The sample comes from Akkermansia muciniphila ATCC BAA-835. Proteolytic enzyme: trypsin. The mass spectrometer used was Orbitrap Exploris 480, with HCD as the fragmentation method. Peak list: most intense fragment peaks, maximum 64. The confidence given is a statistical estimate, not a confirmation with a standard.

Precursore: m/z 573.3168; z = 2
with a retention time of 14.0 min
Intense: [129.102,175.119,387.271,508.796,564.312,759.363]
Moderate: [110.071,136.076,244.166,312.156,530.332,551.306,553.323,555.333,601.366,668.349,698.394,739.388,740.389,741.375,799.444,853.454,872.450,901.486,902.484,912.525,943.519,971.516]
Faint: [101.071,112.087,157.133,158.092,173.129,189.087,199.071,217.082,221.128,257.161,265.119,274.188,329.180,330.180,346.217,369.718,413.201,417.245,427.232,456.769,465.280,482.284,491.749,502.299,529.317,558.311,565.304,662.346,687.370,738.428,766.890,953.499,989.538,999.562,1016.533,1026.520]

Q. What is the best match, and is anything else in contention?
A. {"ESLTGRDIVR": "very strong"}

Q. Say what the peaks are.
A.
112.087: imm(R-NH3)
158.092: y1-NH3
175.119: y1
189.087: a2
199.071: b2-H2O
217.082: b2
257.161: y2-NH3
274.188: y2
312.156: b3-H2O
387.271: y3
413.201: b4-H2O
456.769: y8-NH3(2+)
465.280: y8(2+)
502.299: y4
508.796: y9(2+)
564.312: parent-H2O(2+)
698.394: y6-NH3
759.363: b7
799.444: y7-NH3
872.450: b8
912.525: y8-NH3
943.519: a9
953.499: b9-H2O
971.516: b9
999.562: y9-NH3
Probably mixed in: ALKTFEGTQADAAHVR, charge 3, m/z 572.30; its peaks: y4 482.284, y5 553.323, y6 668.349, y7 739.388